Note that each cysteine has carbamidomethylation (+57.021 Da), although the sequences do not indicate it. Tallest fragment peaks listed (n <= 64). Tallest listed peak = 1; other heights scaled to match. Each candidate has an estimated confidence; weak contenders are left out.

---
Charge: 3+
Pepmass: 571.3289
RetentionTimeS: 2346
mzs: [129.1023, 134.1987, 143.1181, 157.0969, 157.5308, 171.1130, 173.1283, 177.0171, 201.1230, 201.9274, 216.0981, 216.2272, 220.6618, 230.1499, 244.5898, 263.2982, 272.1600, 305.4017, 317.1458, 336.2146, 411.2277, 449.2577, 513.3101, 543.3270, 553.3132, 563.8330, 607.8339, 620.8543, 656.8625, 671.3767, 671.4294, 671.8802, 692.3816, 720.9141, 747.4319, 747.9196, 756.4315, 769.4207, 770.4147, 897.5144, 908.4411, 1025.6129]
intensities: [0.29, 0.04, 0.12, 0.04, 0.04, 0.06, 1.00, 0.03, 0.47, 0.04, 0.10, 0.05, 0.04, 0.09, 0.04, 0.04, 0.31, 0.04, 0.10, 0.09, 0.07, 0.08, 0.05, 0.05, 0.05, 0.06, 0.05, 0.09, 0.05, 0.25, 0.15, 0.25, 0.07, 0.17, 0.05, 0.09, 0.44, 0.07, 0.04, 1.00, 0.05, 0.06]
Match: SLAVTNTKPEPIASRK
P(correct): 99%
Share of listed intensity explained: 86%
Backbone bonds with an ion: 8 of 15
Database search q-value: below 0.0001
From protein: Uncharacterized protein LOC113498898 isoform X1 (LOC113498898, A0A7E5W2X2)
Location: 181-196
Protein's organism: Trichoplusia ni
Measured neutral mass: 1710.965 Da
Order not fixed by the main ion series: S1-L2, P9-E10, P11-K16
Labelled peaks:
mz,ion
173.1283,a2
897.5144,y8
201.1230,b2
756.4315,y14^2+
272.1600,b3
129.1023,y1-18
671.8802,y12^2+ isotope
671.3767,y12^2+
720.9141,y13^2+
671.4294,y6
143.1181,internal AV-28
216.0981,internal TN
317.1458,internal TNT
747.9196,y14-17^2+
230.1499,internal TK
336.2146,y6^2+
620.8543,y11^2+
449.2577,y8^2+
171.1130,internal AV
1025.6129,y9
563.8330,y10^2+
513.3101,y9^2+
747.4319,y14-18^2+

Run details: Organism: Trichoplusia ni. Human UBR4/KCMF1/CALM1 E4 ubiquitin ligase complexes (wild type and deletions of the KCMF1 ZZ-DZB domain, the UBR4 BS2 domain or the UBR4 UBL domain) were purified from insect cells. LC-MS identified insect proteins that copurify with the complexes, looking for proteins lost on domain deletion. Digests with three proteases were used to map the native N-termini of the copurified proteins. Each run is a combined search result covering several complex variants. The sample: strain: High Five cells; material: purified recombinant human UBR4/KCMF1/CALM1 complex with copurified insect proteins; extract: HisTrap affinity and size-exclusion purification. Enzyme: trypsin. The measurements used Orbitrap Exploris 480 as the mass spectrometer and HCD for fragmentation.